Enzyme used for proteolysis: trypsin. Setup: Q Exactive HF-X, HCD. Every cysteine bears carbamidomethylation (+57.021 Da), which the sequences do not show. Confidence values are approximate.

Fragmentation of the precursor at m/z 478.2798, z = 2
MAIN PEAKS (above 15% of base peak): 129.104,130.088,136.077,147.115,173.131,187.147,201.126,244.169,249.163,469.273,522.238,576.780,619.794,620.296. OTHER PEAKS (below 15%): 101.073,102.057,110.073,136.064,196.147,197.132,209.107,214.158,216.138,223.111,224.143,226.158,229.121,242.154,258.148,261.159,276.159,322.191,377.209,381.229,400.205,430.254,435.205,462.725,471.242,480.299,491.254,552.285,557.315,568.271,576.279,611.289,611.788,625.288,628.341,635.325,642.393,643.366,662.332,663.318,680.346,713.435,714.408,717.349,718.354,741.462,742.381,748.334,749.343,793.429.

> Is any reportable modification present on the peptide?
The answer is no.

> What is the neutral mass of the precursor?
Taking the proton mass 1.00728 off the m/z and then multiplying by 2 gives 954.545 Da.

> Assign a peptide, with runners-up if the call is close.
QLAYVHPK, 99%

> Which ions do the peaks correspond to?
ion	m/z
a1	101.073
immonium H	110.073
y1-18	129.104
y1-17	130.088
immonium Y	136.077
y1	147.115
a2	214.158
b2-18	224.143
y2-18	226.158
b2	242.154
y2	244.169
y3	381.229
internal-YVH	400.205
precursor-18^2	469.273
internal-AYVH	471.242
y4	480.299
b5-18	557.315
y5	643.366
y6	714.408

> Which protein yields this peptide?
Amino acid permease (steT, A0A1D2KTR7, Brochothrix thermosphacta), residues 318 to 325.

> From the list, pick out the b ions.
b2.

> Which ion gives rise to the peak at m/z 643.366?
The ion y5 gives the peak at m/z 643.366; it corresponds to the last 5 residues (YVHPK), charge 1+.

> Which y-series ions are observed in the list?
y1, y2, y3, y4, y5 and y6.